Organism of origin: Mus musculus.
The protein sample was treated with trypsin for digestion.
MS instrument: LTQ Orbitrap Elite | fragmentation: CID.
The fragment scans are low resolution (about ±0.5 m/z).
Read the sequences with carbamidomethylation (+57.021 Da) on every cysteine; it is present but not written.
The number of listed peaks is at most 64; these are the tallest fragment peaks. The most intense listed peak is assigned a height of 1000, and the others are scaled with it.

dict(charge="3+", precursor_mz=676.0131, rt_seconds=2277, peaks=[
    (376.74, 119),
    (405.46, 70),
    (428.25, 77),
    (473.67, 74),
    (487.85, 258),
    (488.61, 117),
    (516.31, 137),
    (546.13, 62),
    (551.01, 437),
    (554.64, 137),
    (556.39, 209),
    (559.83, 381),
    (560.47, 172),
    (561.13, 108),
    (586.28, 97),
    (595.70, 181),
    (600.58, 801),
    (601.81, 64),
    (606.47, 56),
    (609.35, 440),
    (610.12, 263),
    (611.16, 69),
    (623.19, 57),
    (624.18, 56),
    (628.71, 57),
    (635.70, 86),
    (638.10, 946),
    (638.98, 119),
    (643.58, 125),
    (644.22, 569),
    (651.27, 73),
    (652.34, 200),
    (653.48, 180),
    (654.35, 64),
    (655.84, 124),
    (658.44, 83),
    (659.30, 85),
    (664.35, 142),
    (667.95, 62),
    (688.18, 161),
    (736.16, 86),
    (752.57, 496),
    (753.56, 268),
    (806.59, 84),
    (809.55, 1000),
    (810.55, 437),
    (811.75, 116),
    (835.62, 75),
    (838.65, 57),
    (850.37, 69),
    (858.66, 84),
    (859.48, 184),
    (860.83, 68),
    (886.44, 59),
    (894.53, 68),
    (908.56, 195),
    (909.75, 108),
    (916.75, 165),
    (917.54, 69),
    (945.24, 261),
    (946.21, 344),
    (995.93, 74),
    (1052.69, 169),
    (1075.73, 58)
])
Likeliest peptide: HGN[+0.9840]RGEPGPAGSVGPVGAVGPR (very likely, 85%); something unlisted (long shot, 15%)
PTMs: deamidation on N3; Formula: C85H136N30O28; Calculated monoisotopic mass: 2025.0140 Da; Explained intensity: 59%; From protein: Collagen alpha-2(I) chain (Col1a2, Q01149); Precursor neutral mass: 2025.017 Da; Residues the ladder does not order: N3-E6, P7-A10, P15-V16, G17-A18, V19-R22
Peak annotations: y(9)^2+ (405.46); y(4) (428.25); b(10)^2+ (487.85); b(11)^2+ (516.31); b(12)-18^2+ (551.01); y(6) (556.39); b(12)^2+ (559.83); b(13)-18^2+ (600.58); b(13)^2+ (609.35); b(14)^2+ (638.10); b(6) (652.34); y(16)^2+ (688.18); b(16)^2+ (736.16); y(8) or y(17)^2+ (752.57); y(9) (809.55); y(9) 13C (810.55); b(9)-17 (886.44); y(10) (908.56); y(10) 13C (909.75); y(20)^2+ (916.75); y(21)^2+ (945.24); y(12) (1052.69)